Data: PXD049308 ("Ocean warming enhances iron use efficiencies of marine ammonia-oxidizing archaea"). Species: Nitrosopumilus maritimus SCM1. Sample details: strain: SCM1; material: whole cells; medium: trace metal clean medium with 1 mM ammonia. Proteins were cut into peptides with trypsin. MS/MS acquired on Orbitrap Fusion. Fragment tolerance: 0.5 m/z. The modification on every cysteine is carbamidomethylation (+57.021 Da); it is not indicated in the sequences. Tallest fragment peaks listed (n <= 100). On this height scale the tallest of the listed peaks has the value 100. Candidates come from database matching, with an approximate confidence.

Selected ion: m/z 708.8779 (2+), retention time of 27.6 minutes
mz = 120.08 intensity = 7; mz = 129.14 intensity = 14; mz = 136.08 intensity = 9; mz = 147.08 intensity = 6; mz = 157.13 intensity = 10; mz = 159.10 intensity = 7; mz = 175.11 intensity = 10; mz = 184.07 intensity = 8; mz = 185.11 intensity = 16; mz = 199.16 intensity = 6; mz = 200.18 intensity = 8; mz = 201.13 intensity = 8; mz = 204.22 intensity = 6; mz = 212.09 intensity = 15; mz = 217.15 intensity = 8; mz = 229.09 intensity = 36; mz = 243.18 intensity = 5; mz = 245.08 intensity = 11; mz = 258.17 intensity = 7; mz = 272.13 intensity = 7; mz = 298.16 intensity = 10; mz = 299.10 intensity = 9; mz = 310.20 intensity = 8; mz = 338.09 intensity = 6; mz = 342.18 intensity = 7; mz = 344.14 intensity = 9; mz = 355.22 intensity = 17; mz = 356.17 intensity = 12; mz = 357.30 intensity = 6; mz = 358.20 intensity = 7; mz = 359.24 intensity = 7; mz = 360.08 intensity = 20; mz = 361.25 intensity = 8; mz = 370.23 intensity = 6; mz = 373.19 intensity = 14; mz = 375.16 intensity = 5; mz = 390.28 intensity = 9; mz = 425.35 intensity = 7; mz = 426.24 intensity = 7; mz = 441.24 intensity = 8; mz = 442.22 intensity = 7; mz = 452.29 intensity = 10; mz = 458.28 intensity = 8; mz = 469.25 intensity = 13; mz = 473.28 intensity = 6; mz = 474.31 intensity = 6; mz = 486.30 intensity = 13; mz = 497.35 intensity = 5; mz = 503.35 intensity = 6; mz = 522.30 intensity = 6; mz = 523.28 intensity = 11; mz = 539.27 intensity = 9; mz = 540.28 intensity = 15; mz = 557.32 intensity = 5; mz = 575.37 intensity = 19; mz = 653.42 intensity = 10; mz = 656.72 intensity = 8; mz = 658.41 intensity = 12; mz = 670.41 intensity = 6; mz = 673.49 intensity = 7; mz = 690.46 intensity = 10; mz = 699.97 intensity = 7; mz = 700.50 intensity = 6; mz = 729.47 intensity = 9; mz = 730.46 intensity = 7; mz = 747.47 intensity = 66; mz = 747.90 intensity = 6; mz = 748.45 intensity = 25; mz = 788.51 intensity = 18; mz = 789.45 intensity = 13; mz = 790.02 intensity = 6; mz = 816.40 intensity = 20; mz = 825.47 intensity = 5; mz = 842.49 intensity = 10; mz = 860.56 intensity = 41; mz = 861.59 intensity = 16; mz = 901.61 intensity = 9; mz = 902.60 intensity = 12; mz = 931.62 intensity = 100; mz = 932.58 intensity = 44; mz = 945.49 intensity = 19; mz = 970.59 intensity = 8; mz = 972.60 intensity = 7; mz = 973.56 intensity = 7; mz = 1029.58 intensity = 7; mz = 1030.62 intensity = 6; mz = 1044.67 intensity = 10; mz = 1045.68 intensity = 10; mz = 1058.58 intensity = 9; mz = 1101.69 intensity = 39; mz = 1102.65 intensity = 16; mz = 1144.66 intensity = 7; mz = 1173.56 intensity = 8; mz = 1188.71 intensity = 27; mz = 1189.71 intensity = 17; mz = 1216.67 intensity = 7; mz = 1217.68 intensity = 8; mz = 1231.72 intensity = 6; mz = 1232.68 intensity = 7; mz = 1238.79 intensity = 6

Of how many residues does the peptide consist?
Peptide length = 14 residues.

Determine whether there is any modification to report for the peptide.
Modifications to report: none.

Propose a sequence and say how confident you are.
NNSGIAIGDTISVR
Conf.: confident, 99%

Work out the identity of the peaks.
y9 = 931.62; y7 = 747.47; y9 isotope = 932.58; y8 = 860.56; y11 = 1101.69; b2 = 229.09; y12 = 1188.71; y5 = 575.37; y12 isotope = 1189.71; b4-18 = 355.22; y8 isotope = 861.59; y11 isotope = 1102.65; b6-17 = 540.28; b2-17 = 212.09; b4 = 373.19; b5-17 = 469.25; b5 = 486.30; y6 = 690.46; y1 = 175.11; b3-18 = 298.16; y1-18 = 157.13; y10 = 1044.67; b9 = 842.49; b7-17 = 653.42; b6-18 = 539.27; y7-18 = 729.47; a2 = 201.13; a5 = 458.28; y3 = 361.25; precursor-18^2 = 699.97; y6-17 = 673.49; b7 = 670.41; y4 = 474.31; b6 = 557.32; b9-17 = 825.47